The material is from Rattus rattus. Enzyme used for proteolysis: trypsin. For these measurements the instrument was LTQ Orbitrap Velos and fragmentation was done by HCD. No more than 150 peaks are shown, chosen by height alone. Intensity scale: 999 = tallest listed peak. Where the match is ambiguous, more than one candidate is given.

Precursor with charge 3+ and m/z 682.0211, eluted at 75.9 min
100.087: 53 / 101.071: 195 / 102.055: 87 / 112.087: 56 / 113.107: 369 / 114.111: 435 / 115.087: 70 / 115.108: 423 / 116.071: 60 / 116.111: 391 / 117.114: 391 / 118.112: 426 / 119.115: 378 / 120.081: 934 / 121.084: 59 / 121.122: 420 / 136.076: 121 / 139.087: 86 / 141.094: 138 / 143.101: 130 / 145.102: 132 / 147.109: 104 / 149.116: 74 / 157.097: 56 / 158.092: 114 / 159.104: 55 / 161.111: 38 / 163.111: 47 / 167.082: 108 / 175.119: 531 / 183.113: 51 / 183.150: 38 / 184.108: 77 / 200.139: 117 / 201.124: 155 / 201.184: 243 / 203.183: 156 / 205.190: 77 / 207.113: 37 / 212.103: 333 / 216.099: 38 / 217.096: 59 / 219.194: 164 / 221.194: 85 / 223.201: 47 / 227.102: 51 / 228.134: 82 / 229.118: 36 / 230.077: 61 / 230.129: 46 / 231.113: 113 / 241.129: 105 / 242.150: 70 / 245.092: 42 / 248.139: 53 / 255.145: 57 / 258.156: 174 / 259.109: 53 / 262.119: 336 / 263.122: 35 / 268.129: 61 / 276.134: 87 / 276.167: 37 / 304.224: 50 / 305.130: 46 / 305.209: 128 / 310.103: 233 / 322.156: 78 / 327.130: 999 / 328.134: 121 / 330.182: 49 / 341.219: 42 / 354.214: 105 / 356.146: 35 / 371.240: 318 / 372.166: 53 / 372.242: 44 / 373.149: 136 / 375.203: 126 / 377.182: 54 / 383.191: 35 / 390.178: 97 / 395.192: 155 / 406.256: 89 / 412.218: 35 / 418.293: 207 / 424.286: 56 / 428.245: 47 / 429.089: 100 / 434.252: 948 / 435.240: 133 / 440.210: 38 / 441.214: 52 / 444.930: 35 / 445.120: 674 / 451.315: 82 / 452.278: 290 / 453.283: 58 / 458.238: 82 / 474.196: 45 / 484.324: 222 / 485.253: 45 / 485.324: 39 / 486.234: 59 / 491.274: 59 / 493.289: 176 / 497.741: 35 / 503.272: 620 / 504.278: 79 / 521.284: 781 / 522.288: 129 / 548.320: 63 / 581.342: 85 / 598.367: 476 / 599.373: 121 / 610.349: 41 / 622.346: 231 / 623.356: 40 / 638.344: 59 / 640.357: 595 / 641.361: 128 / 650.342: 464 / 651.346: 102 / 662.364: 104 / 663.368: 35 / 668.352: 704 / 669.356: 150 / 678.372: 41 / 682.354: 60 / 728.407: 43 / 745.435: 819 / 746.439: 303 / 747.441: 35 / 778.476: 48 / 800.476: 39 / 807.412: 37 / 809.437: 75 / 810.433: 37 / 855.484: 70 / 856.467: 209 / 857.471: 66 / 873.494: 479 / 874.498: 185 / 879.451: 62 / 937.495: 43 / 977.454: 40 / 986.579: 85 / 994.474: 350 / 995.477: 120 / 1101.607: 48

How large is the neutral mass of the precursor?
In daltons, 2043.041, from (m/z − 1.00728) × 3.

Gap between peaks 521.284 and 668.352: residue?
The residue mass of phenylalanine (F) is 147.068, which matches the gap of 147.068.

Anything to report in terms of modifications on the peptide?
Yes. Modification entry: an iTRAQ 8-plex tag on the N-terminus and oxidation on M13.

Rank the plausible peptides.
{"(itraq8)-ESFPNDLQFNILM(ox)R": "confident"}

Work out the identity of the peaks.
175.119 -> y1 | 322.156 -> y2 | 435.240 -> y3 | 548.320 -> y4 | 662.364 -> y5 | 809.437 -> y6 | 937.495 -> y7 | 434.252 -> b1 | 521.284 -> b2 | 668.352 -> b3 | 879.451 -> b5 | 994.474 -> b6 | 158.092 -> y1-NH3 | 258.156 -> y2-CH4SO | 305.130 -> y2-NH3 | 371.240 -> y3-CH4SO | 484.324 -> y4-CH4SO | 598.367 -> y5-CH4SO | 745.435 -> y6-CH4SO | 873.494 -> y7-CH4SO | 986.579 -> y8-CH4SO | 1101.607 -> y9-CH4SO | 503.272 -> b2-H2O | 650.342 -> b3-H2O | 977.454 -> b6-NH3 | 406.256 -> a1 | 493.289 -> a2 | 640.357 -> a3 | 327.130 -> int(PND) | 341.219 -> int(NIL) | 375.203 -> int(FNI) | 390.178 -> int(QFN) | 440.210 -> int(PNDL) | 474.196 -> int(FPND) | 101.071 -> Q immonium | 102.055 -> E immonium | 112.087 -> R-NH3 immonium | 305.209 -> cleaved tag | 113.107 -> tag reporter | 114.111 -> tag reporter | 115.108 -> tag reporter | 116.111 -> tag reporter | 117.114 -> tag reporter | 118.112 -> tag reporter | 119.115 -> tag reporter | 121.122 -> tag reporter | 328.134 -> int(PND) iso1 | 372.242 -> y3-CH4SO iso1 | 485.324 -> y4-CH4SO iso1 | 504.278 -> b2-H2O iso1 | 522.288 -> b2 iso1 | 599.373 -> y5-CH4SO iso1 | 641.361 -> a3 iso1 | 651.346 -> b3-H2O iso1 | 663.368 -> y5 iso1 | 669.356 -> b3 iso1 | 746.439 -> y6-CH4SO iso1 | 747.441 -> y6-CH4SO iso2 | 810.433 -> y6 iso1 | 874.498 -> y7-CH4SO iso1 | 995.477 -> b6 iso1

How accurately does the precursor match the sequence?
Theory gives m/z 682.0207; the error is then +0.6 ppm.